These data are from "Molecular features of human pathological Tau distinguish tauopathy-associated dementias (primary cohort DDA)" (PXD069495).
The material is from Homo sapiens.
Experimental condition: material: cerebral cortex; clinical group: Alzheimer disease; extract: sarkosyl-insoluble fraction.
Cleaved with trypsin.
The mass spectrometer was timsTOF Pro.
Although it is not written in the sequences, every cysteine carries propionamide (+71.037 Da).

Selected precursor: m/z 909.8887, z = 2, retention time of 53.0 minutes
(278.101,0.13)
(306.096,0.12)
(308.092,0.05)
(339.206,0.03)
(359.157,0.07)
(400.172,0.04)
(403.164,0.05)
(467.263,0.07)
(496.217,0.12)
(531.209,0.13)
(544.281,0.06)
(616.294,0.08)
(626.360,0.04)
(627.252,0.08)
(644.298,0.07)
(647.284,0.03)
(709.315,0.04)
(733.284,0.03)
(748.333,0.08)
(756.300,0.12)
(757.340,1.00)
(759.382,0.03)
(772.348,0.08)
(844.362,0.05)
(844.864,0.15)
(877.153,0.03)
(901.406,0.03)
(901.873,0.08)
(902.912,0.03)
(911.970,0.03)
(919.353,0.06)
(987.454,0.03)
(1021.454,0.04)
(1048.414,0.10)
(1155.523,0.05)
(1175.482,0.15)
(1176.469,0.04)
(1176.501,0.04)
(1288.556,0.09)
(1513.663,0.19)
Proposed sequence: MCPQLQQYEMHGPEG
Certainty: firm
Runners-up: none close
Modified residues: only the fixed ones; Elemental formula: C76H115N21O25S3; Theoretical neutral mass: 1817.7535 Da; Mass error: +5.1 ppm; Bonds covered: 10 of 14; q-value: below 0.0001; Protein match: Alpha-2-macroglobulin (A2M, P01023); Order not shown by the fragments: P3-Q4, G12-G15
Assigned peaks:
(278.101,0.13) = a(2)
(306.096,0.12) = b(2)
(308.092,0.05) = ?
(339.206,0.03) = int PQL
(359.157,0.07) = y(4)
(400.172,0.04) = ?
(403.164,0.05) = ?
(467.263,0.07) = int PQLQ
(496.217,0.12) = y(5)
(531.209,0.13) = b(4)
(544.281,0.06) = ?
(616.294,0.08) = a(5)
(626.360,0.04) = ?
(627.252,0.08) = y(6)
(644.298,0.07) = b(5)
(647.284,0.03) = ?
(709.315,0.04) = ?
(733.284,0.03) = ?
(748.333,0.08) = y(13)-H2O++
(756.300,0.12) = y(7)
(757.340,1.00) = y(13)++
(759.382,0.03) = ?
(772.348,0.08) = b(6)
(844.362,0.05) = y(14)++
(844.864,0.15) = ?
(877.153,0.03) = ?
(901.406,0.03) = ?
(901.873,0.08) = ?
(902.912,0.03) = ?
(911.970,0.03) = ?
(919.353,0.06) = y(8)
(987.454,0.03) = ?
(1021.454,0.04) = ?
(1048.414,0.10) = ?
(1155.523,0.05) = ?
(1175.482,0.15) = y(10)
(1176.469,0.04) = ?
(1176.501,0.04) = ?
(1288.556,0.09) = y(11)
(1513.663,0.19) = y(13)